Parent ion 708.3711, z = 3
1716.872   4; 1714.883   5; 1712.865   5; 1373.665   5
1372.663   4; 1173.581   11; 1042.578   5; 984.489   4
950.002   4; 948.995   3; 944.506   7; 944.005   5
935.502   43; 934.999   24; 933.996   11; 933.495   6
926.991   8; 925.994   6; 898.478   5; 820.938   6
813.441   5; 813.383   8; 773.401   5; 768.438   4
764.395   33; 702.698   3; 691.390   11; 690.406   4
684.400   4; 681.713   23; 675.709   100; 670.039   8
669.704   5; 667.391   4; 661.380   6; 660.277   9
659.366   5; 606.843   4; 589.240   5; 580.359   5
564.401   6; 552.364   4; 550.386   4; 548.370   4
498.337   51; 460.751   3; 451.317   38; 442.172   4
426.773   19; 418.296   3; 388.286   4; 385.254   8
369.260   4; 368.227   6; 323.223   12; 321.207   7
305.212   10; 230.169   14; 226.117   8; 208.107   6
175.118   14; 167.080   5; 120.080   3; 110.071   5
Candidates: {"(+304.21)-K(+304.21)DYQS(+79.97)EADLPIR": 0.98}
Modified residues: a TMTpro tag on the N-terminus, a TMTpro tag on K1 and phosphorylation on S5 | Calculated monoisotopic mass: 2122.0957 Da | Bonds covered: 7 of 11 | Neutral mass: 2122.091 Da | Order not shown by the fragments: Y3-S5, A7-D8, P10-I11
Fragment matches: 175.118 (y(1)); 305.212 (intact tag); 368.227 (y(3)-NH3); 369.260 (b(1)++); 385.254 (y(3)); 426.773 (b(2)++); 498.337 (y(4)); 606.843 (b(5)-H3PO4++); 675.709 (parent-H3PO4+++); 684.400 (y(6)); 702.698 (parent-NH3+++); 764.395 (b(8)-H3PO4++); 813.383 (b(8)++); 813.441 (y(7)); 820.938 (b(9)-H3PO4++); 1173.581 (y(10)-H3PO4)

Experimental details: Recorded for this sample: fraction: 5. The peptides come from proteins digested with trypsin. For these spectra the fragmentation method was HCD.